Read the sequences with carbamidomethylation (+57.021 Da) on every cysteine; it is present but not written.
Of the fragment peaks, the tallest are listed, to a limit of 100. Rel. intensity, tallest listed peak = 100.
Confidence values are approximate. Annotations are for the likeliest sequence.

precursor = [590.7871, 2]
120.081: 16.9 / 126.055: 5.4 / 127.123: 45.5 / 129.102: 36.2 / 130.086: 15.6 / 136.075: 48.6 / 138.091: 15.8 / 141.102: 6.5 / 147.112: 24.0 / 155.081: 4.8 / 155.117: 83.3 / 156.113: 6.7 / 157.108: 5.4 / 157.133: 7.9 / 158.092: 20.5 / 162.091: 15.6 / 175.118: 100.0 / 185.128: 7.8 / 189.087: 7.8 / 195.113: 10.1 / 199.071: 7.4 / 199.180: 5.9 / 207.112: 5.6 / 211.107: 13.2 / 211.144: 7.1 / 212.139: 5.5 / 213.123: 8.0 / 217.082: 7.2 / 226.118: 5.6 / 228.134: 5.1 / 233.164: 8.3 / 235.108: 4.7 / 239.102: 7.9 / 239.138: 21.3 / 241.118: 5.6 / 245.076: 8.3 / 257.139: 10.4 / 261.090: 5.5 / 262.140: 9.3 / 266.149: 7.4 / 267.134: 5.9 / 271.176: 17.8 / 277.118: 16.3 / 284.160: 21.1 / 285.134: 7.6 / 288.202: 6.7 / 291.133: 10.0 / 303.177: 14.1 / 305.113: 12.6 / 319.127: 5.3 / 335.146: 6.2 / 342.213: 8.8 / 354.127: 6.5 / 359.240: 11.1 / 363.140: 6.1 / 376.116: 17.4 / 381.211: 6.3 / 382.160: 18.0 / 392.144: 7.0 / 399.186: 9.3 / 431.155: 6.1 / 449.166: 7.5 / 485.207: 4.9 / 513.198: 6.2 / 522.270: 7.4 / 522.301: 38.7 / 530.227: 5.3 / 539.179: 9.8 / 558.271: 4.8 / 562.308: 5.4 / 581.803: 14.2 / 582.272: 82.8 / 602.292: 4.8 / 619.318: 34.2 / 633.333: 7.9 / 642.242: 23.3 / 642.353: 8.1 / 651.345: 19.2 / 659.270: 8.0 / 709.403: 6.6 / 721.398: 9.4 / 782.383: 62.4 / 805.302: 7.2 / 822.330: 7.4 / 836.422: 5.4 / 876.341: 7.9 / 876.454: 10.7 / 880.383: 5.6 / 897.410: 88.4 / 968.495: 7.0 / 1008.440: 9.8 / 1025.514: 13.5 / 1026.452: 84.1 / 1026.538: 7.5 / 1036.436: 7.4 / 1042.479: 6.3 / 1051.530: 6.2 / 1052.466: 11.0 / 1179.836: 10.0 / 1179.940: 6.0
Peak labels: y1 +R (175.12), y2 +L (288.20), y3 +A (359.24), y4 +Y (522.30), y5 +E (651.35), y6 +M (782.38), y7 +D (897.41), y8 +E (1026.45), b1 +(+26.02)-K (155.12), b2 +E (284.16), b3 +D (399.19), b4 +M (530.23), b5 +E (659.27), b6 +Y (822.33), y1-H2O (157.11), y1-NH3 (158.09), y2-NH3 (271.18), y3-NH3 (342.21), y5-H2O (633.33), y7-NH3 (880.38), y8-H2O (1008.44), b2-H2O (266.15), b2-NH3 (267.13), b3-NH3 (382.16), b4-NH3 (513.20), b5-NH3 (642.24), b6-NH3 (805.30), b7-NH3 (876.34), a1 (127.12), p-NH3^2 (582.27), internal AL-CO (157.13), internal AL (185.13), internal YA-CO (207.11), internal ED-CO (217.08), internal YA (235.11), internal ED (245.08), internal ME (261.09), internal EDM (376.12), internal DMEY (539.18), imm Y (136.08)
Leading candidate: (+26.02)-KEDMEYALR
Match confidence: 90%
Calculated mass: 1179.5594 Da; Intensity explained: 62%; Bond coverage: 8 of 8; Protein: Serine/arginine-rich splicing factor 9 (SRSF9, Q13242); Protein positions: 155-163; Precursor neutral mass: 1179.560 Da; Order taken from the database: none

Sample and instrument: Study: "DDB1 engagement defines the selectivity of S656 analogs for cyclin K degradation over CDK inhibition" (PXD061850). The origin of the sample is Homo sapiens. Sample conditions: strain: OCI-AML5; material: cells. Proteins were cut into peptides with trypsin. Peptides were fragmented with HCD and the spectra were recorded on Q Exactive HF.